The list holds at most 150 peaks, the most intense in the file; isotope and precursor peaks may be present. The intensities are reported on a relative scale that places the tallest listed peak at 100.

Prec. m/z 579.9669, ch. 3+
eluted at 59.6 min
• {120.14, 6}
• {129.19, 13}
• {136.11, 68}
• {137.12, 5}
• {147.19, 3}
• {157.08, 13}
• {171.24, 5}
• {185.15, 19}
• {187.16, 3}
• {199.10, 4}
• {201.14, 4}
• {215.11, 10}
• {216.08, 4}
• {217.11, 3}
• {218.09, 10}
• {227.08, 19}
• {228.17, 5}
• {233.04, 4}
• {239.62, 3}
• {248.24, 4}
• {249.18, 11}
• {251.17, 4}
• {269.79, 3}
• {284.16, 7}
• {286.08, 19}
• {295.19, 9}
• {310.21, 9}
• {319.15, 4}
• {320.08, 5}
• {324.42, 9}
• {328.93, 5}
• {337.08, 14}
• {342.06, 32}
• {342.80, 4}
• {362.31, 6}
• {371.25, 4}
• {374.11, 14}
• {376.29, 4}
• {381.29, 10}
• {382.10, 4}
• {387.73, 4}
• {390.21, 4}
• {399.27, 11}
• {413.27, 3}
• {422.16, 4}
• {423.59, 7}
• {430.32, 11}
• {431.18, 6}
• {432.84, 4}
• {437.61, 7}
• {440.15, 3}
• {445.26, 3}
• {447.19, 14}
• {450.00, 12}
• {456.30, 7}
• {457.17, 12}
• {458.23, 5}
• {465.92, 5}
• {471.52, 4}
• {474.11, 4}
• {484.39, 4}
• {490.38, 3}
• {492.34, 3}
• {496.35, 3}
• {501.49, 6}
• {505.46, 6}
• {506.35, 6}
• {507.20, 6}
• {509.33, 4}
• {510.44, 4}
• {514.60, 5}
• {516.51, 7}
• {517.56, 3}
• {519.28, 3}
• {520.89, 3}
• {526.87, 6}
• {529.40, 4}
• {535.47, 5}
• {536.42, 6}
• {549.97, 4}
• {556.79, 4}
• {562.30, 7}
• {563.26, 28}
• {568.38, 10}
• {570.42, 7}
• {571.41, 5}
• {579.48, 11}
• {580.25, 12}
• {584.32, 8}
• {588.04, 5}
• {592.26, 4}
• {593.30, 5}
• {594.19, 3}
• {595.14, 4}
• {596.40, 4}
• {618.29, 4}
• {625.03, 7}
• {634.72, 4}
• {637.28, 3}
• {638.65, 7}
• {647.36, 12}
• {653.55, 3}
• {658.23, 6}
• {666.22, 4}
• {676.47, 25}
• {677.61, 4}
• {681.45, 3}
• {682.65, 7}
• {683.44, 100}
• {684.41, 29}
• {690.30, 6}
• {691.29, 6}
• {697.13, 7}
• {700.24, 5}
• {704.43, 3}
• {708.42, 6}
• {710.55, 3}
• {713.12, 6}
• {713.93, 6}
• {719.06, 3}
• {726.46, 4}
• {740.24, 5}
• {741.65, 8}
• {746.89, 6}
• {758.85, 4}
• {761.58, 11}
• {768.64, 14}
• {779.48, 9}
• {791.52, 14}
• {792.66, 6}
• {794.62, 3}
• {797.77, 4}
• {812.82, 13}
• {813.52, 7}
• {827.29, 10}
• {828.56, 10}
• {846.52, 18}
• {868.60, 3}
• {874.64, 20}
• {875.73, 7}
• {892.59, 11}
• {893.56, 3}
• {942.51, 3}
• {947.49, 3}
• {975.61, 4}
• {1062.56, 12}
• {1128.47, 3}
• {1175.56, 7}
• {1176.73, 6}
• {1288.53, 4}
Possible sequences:
- IAQHLIDTYPEFYK	99%
Chemical formula: C83H120N18O23 | Calculated mass: 1736.8774 Da | Precursor error: +0.9 ppm | Explained intensity: 40% | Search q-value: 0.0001 | Source protein: serine-type D-Ala-D-Ala carboxypeptidase (KEC54_16275, A0AAX3WBS2) | Protein positions: 189-202 | Taxon: Methylorubrum extorquens | Observed mass: 1736.879 Da
Annotation:
ion	m/z
y5	683.44
imm. Y	136.11
y5++	342.06
y5 isotope	684.41
b5	563.26
b6	676.47
b2	185.15
y6	846.52
b8++	447.19
y12-H2O++	768.64
b7	791.52
y1-H2O	129.19
y13++	812.82
y8	1062.56
y3	457.17
b8	892.59
b3-H2O	295.19
y2	310.21
y9	1175.56
b7 isotope	792.66
imm. F	120.14
y9 isotope	1176.73
y3 isotope	458.23
b6 isotope	677.61
y1	147.19
b8 isotope	893.56
y7	947.49

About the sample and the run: The analysed material came from Methylorubrum extorquens PA1. Sample details: strain: PA1; material: bacterial cells; setting: in planta (Arabidopsis thaliana phyllosphere). Enzyme: trypsin. Spectra were recorded on Orbitrap Fusion using HCD fragmentation. Expect fragment mass errors of up to 0.5 m/z.